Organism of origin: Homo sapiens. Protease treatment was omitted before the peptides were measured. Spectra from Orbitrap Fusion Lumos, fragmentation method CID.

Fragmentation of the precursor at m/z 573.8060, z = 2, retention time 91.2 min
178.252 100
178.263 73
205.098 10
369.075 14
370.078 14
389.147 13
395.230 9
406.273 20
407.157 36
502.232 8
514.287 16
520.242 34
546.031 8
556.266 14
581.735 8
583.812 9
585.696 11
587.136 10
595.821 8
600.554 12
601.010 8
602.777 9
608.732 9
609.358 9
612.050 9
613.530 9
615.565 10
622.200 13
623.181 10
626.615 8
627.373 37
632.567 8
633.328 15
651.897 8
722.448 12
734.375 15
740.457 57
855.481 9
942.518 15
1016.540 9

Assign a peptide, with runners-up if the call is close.
EVALTLIDSW
How sure: near certain

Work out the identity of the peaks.
205.098 -> y1 | 389.147 -> y3-H2O | 395.230 -> b4-H2O | 407.157 -> y3 | 502.232 -> y4-H2O | 514.287 -> b5 | 520.242 -> y4 | 609.358 -> b6-H2O | 627.373 -> b6 | 633.328 -> y5 | 722.448 -> b7-H2O | 734.375 -> y6 | 740.457 -> b7 | 855.481 -> b8 | 942.518 -> b9

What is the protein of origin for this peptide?
ER membrane protein complex subunit 8 (EMC8, O43402), residues 72 to 81.

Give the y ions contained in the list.
y1, y3, y4, y5 and y6.

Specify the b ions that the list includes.
b5, b6, b7, b8 and b9.

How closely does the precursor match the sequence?
Calc. m/z 573.8057, error +0.5 ppm.